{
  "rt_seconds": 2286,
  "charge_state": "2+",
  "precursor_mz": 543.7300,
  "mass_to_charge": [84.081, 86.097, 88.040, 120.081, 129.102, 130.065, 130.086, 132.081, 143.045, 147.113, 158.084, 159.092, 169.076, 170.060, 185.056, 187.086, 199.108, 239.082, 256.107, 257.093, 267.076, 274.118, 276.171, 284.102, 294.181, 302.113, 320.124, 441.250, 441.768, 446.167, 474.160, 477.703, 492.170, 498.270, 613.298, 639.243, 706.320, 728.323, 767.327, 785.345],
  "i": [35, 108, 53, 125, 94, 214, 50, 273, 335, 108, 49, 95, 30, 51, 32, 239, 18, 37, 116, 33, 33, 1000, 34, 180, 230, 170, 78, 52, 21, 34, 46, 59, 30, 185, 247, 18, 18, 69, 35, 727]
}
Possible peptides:
1. DWGDN[Deamidated]GFFK [0.99]
PTMs: deamidation on N5
Theoretical neutral mass: 1085.4454 Da
Precursor error: +0.0 ppm
Protein match: Cathepsin B (CTSB, P07858)
Residues: 303-311
Protein's organism: Homo sapiens
Precursor neutral mass: 1085.445 Da
Peaks accounted for: [(274.118, "a2"), (785.345, "y7"), (613.298, "y5"), (294.181, "y2"), (498.270, "y4"), (284.102, "b2-H2O"), (302.113, "b2"), (120.081, "F immonium"), (147.113, "y1"), (159.092, "W immonium"), (129.102, "y1-H2O"), (320.124, "int. N[Deamidated]GF"), (728.323, "y6"), (477.703, "y8-NH3²⁺"), (88.040, "a1"), (441.250, "y3"), (130.086, "y1-NH3"), (474.160, "b4"), (84.081, "K-NH3 immonium"), (446.167, "a4"), (276.171, "y2-H2O")]

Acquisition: Sampled organism(s): Homo sapiens. Sample conditions: run type: fraction series; strain: Hep3B; material: cells; health: hepatocellular carcinoma; method: Q Exactive, data-dependent LC-MS/MS; fraction: fraction 2. Fragmentation | HCD.